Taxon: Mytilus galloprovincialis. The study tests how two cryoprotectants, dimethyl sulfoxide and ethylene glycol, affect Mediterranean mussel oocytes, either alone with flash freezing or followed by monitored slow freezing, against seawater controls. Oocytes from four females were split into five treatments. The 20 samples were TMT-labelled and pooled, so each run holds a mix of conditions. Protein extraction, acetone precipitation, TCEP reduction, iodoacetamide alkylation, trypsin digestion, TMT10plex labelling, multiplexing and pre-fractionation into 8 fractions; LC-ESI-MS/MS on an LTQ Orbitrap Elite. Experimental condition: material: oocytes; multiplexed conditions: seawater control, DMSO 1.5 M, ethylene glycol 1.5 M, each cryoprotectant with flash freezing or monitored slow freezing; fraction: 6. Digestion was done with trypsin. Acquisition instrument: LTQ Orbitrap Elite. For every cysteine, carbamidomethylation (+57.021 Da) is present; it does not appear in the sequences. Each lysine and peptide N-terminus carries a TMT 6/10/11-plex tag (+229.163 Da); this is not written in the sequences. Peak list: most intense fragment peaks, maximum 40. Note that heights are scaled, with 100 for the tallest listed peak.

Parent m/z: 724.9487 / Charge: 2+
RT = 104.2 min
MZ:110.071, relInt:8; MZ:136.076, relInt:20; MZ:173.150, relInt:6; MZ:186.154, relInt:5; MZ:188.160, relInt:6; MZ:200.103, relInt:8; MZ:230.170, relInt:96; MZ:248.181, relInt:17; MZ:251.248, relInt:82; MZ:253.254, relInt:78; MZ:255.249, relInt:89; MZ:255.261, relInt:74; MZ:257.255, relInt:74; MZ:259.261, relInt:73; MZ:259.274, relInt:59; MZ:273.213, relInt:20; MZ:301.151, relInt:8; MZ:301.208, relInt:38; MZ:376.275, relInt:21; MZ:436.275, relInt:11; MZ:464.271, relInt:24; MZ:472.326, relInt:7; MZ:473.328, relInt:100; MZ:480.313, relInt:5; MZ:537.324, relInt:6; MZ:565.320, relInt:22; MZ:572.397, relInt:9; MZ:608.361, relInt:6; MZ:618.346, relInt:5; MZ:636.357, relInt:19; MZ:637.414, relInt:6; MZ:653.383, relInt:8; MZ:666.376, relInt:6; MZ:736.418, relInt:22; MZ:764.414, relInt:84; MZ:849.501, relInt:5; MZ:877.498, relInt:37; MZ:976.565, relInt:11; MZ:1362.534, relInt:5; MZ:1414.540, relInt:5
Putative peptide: AYTAQLVPK
Assignment confidence: 99%
Chemical formula: C62[13C]8H115N13[15N]2O17
Error: +1.7 ppm
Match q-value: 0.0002
Measured neutral mass: 1447.883 Da
Order not fixed by the main ion series: none
Matched peaks:
MZ:110.071, relInt:8, id:unassigned; MZ:136.076, relInt:20, id:Y immonium; MZ:173.150, relInt:6, id:unassigned; MZ:186.154, relInt:5, id:unassigned; MZ:188.160, relInt:6, id:unassigned; MZ:200.103, relInt:8, id:unassigned; MZ:230.170, relInt:96, id:whole tag; MZ:248.181, relInt:17, id:unassigned; MZ:251.248, relInt:82, id:unassigned; MZ:253.254, relInt:78, id:unassigned; MZ:255.249, relInt:89, id:unassigned; MZ:255.261, relInt:74, id:unassigned; MZ:257.255, relInt:74, id:unassigned; MZ:259.261, relInt:73, id:unassigned; MZ:259.274, relInt:59, id:unassigned; MZ:273.213, relInt:20, id:a1; MZ:301.151, relInt:8, id:TAQ internal; MZ:301.208, relInt:38, id:b1; MZ:376.275, relInt:21, id:y1; MZ:436.275, relInt:11, id:a2; MZ:464.271, relInt:24, id:b2; MZ:472.326, relInt:7, id:unassigned; MZ:473.328, relInt:100, id:y2; MZ:480.313, relInt:5, id:unassigned; MZ:537.324, relInt:6, id:a3; MZ:565.320, relInt:22, id:b3; MZ:572.397, relInt:9, id:y3; MZ:608.361, relInt:6, id:a4; MZ:618.346, relInt:5, id:b4-H2O; MZ:636.357, relInt:19, id:b4; MZ:637.414, relInt:6, id:unassigned; MZ:653.383, relInt:8, id:unassigned; MZ:666.376, relInt:6, id:unassigned; MZ:736.418, relInt:22, id:a5; MZ:764.414, relInt:84, id:b5; MZ:849.501, relInt:5, id:a6; MZ:877.498, relInt:37, id:b6; MZ:976.565, relInt:11, id:b7; MZ:1362.534, relInt:5, id:unassigned; MZ:1414.540, relInt:5, id:unassigned